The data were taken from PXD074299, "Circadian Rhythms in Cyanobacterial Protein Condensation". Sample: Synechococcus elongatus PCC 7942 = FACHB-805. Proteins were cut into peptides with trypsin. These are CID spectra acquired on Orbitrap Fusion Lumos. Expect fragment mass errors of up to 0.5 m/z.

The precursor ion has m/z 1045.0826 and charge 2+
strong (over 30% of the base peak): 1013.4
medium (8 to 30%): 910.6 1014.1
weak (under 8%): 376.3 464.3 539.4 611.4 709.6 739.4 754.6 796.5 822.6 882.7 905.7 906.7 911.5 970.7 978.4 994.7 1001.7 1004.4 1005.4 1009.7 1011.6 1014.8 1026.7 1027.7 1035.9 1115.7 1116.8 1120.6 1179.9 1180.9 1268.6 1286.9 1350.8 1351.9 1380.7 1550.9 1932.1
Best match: [TMT6plex]-AYFQGNPLM[Oxidation]LGLYK[TMT6plex]
Match confidence: 0.99
Mods: a TMT 6/10/11-plex tag on the N-terminus, oxidation on M9 and a TMT 6/10/11-plex tag on K14
Elemental formula: C93[13C]8H155N19[15N]2O24S
Theoretical neutral mass: 2088.1484 Da
Cleavages seen: 10 of 13
Observed mass: 2088.151 Da
Fragment ions: y1 376.3, y2 539.4, y4 709.6, y5 822.6, y8 1179.9, y10 1350.8, b2 464.3, b3 611.4, b4 739.4, b5 796.5, b6 910.6, b8 1120.6, b10 1380.7, b12 1550.9, a6 882.7, b6 iso1 911.5, y8 iso1 1180.9, y10 iso1 1351.9